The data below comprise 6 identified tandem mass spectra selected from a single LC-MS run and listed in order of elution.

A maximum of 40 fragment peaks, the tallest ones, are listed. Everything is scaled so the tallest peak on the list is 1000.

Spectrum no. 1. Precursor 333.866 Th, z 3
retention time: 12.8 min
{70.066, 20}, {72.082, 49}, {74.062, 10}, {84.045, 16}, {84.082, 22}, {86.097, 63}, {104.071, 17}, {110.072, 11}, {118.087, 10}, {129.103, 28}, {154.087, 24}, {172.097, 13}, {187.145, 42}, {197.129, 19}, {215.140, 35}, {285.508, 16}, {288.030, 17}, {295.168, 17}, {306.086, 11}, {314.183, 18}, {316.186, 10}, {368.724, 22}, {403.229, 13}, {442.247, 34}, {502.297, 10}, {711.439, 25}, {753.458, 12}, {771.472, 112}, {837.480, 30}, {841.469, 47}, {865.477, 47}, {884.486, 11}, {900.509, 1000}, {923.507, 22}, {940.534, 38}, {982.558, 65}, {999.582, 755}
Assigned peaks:
* 118.087 = y1
* 403.229 = y3
* 502.297 = y4
* 753.458 = b6
* 368.724 = b6-NH3^2
* 865.477 = b7-NH3
* 999.582 = parent
* 72.082 = imm(V)
* 84.045 = imm(E-H2O)
Sequence: RRGQVREV (90%)
Elemental formula: C40H74N18O12
Intensity explained: 34%
Neutral mass: 998.576 Da
Order taken from the database: R1-Q4

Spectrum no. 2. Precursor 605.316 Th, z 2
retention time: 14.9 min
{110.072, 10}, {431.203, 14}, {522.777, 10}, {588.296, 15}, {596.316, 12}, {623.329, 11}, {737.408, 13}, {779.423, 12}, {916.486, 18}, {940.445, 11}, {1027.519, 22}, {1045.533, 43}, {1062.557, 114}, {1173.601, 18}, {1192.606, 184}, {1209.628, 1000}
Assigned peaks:
* 431.203 = y3
* 940.445 = y7
* 623.329 = b5
* 779.423 = b6
* 916.486 = b7
* 522.777 = b8^2
* 1027.519 = b8-NH3
* 596.316 = parent-H2O^2
* 1209.628 = parent
* 110.072 = imm(H)
Sequence: RLSHERHQF (90%)
Elemental formula: C52H80N20O14
Intensity explained: 74%
Neutral mass: 1208.617 Da
Order taken from the database: R1-L2, S3-E5

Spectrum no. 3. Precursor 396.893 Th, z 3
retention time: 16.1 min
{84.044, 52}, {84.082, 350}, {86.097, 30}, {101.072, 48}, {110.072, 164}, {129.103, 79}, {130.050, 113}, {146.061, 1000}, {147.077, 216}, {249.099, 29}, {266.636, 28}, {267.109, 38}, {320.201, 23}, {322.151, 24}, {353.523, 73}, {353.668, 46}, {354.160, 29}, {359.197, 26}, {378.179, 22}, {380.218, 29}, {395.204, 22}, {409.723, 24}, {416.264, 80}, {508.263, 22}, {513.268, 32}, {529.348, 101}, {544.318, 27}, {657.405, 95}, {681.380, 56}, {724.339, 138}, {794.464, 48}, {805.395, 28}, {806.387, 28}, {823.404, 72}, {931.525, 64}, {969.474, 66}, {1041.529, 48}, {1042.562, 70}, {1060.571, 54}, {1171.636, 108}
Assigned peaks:
* 416.264 = y3
* 529.348 = y4
* 657.405 = y5
* 794.464 = y6
* 931.525 = y7
* 1060.571 = y8
* 395.204 = b3
* 266.636 = b4^2
* 1042.562 = y8-H2O
* 378.179 = b3-NH3
* 322.151 = b5-NH3^2
* 84.044 = imm(E-H2O)
* 84.082 = imm(K-NH3)
* 86.097 = imm(L/I)
* 101.072 = imm(Q)
* 110.072 = imm(H)
Sequence: KEHHQLQRI (99%)
Elemental formula: C51H85N19O14
Intensity explained: 35%
Neutral mass: 1187.657 Da
Order taken from the database: Q7-I9

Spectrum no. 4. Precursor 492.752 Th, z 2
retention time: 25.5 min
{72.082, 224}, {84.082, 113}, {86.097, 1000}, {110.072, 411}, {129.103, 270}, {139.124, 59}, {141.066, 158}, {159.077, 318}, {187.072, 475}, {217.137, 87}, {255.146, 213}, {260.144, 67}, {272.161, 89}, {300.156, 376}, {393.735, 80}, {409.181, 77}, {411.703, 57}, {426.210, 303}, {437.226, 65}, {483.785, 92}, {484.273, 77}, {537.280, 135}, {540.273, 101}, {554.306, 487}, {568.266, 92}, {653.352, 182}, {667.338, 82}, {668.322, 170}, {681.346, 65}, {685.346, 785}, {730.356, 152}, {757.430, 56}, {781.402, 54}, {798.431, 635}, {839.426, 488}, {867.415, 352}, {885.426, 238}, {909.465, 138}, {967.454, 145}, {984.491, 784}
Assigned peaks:
* 255.146 = y2
* 426.210 = y4
* 554.306 = y5
* 685.346 = y6
* 798.431 = y7
* 187.072 = b2
* 300.156 = b3
* 730.356 = b7
* 867.415 = b8
* 409.181 = y4-NH3
* 537.280 = y5-NH3
* 668.322 = y6-NH3
* 781.402 = y7-NH3
* 909.465 = y8-H2O
* 159.077 = a2
* 272.161 = a3
* 839.426 = a8
* 984.491 = parent
* 260.144 = internal-MK
* 437.226 = internal-KGNH
* 72.082 = imm(V)
* 84.082 = imm(K-NH3)
* 86.097 = imm(L/I)
* 110.072 = imm(H)
Sequence: GEIMKGNHV (99%)
Elemental formula: C41H69N13O13S
Intensity explained: 81%
Neutral mass: 983.489 Da
Order taken from the database: G1-E2, G6-N7

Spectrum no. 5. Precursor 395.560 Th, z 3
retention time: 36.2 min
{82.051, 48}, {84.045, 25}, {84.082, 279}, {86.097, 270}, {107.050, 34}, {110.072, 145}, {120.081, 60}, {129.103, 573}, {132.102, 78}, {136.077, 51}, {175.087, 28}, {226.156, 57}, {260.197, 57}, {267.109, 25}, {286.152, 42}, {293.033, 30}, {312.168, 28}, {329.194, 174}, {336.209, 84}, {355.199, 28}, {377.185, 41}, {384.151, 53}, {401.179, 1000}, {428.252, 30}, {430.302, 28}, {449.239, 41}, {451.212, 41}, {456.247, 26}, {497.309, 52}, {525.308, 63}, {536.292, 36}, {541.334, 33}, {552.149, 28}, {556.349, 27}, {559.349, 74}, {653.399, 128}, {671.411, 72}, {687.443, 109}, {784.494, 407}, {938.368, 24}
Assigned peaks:
* 132.102 = y1
* 260.197 = y2
* 430.302 = y4
* 559.349 = y5
* 687.443 = y6
* 784.494 = y7
* 286.152 = b2
* 401.179 = b3
* 541.334 = y5-H2O
* 384.151 = b3-NH3
* 226.156 = internal-PK
* 355.199 = internal-PKE
* 428.252 = internal-KEGI
* 525.308 = internal-PKEGI
* 653.399 = internal-PKEGIK
* 84.045 = imm(E-H2O)
* 84.082 = imm(K-NH3)
* 86.097 = imm(L/I)
Sequence: REDPKEGIKI (99%)
Elemental formula: C51H89N15O17
Intensity explained: 62%
Neutral mass: 1183.658 Da
Order taken from the database: R1-E2, G7-I8

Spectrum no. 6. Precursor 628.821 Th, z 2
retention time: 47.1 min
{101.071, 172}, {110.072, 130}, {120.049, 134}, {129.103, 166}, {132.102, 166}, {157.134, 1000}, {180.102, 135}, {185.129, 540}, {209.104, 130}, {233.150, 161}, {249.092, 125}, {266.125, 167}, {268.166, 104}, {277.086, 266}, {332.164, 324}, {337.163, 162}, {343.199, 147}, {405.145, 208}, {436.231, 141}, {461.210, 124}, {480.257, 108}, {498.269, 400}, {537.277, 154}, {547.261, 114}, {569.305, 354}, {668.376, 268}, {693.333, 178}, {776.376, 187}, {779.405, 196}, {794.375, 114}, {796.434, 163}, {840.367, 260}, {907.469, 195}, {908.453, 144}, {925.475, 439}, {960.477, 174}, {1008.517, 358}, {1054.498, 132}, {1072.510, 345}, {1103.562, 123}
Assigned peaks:
* 132.102 = y1
* 233.150 = y2
* 498.269 = y4
* 569.305 = y5
* 668.376 = y6
* 796.434 = y7
* 925.475 = y8
* 1072.510 = y9
* 185.129 = b2
* 332.164 = b3
* 461.210 = b4
* 343.199 = y3-H2O
* 480.257 = y4-H2O
* 779.405 = y7-NH3
* 907.469 = y8-H2O
* 908.453 = y8-NH3
* 1008.517 = y9-CH4SO
* 1054.498 = y9-H2O
* 268.166 = b3-CH4SO
* 157.134 = a2
* 209.104 = internal-AH
* 249.092 = internal-M(ox)E-CO
* 266.125 = internal-HQ
* 277.086 = internal-M(ox)E
* 337.163 = internal-AHQ
* 405.145 = internal-M(ox)EQ
* 436.231 = internal-QVAH
* 101.071 = imm(Q)
* 110.072 = imm(H)
Sequence: ALM(ox)EQVAHQTI (99%)
Elemental formula: C53H89N15O18S
Intensity explained: 80%
Neutral mass: 1255.627 Da
Order taken from the database: A1-L2, H8-Q9

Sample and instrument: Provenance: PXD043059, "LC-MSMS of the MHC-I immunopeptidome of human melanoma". The sample is from Homo sapiens. Sample details: extract: MHC class I immunoprecipitated peptides. Protease treatment was omitted before the peptides were measured. Acquisition was done on orbitrap.